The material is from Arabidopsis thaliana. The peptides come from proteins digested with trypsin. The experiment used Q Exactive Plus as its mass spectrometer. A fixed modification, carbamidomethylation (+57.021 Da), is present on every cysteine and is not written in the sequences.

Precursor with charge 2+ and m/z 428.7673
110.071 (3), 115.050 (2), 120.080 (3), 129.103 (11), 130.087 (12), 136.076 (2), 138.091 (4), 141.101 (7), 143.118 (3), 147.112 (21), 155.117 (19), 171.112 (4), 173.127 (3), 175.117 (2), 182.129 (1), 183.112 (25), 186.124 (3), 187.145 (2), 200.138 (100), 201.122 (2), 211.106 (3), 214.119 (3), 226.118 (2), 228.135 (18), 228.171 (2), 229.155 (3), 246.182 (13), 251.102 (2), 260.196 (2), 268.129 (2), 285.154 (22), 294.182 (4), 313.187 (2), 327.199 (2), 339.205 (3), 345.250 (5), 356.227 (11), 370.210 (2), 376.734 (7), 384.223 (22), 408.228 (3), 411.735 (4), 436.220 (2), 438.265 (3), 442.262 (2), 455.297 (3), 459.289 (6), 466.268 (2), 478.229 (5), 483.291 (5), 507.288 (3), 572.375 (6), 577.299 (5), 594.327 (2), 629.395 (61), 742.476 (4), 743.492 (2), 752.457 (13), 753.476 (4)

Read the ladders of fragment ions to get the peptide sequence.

From precursor m/z 428.7673 and charge 2+, the neutral mass comes to 855.520 Da.

The y ladder begins at 19.018 (water plus a proton) and is read from the C-terminus:
y1 147.112: +128.094 = K
y2 246.182: +99.070 = V
y3 345.250: +99.068 = V
y4 459.289: +114.039 = N
y5 572.375: +113.086 = L/I
y6 629.395: +57.020 = G
y7 742.476: +113.081 = L/I
MH+ - last y ion: 114.05 = N

b fragments, read from the N-terminus, starting with one proton (1.007):
b2 228.135: +227.128 = tentatively A + R, or L/I + N, or Q + V, order unknown
b3 285.154: +57.019 = G

So the match is NLGLNVVK, and its mass works out to 855.518 Da. The steps do not tell L from I, so the letters chosen there are not shown by the ladders.

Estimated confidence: 99%
Peak annotations:
- 129.103: y1-H2O
- 130.087: y1-NH3
- 143.118: internal-LG-CO
- 147.112: y1
- 171.112: internal-LG
- 186.124: internal-NV-CO
- 200.138: a2
- 211.106: b2-NH3
- 214.119: internal-NV
- 228.135: b2
- 228.171: y2-H2O
- 229.155: y2-NH3
- 246.182: y2
- 268.129: b3-NH3
- 285.154: b3
- 313.187: internal-NVV
- 327.199: internal-LNV
- 345.250: y3
- 384.223: internal-GLNV
- 442.262: y4-NH3
- 459.289: y4
- 572.375: y5
- 594.327: b6-NH3
- 629.395: y6
- 742.476: y7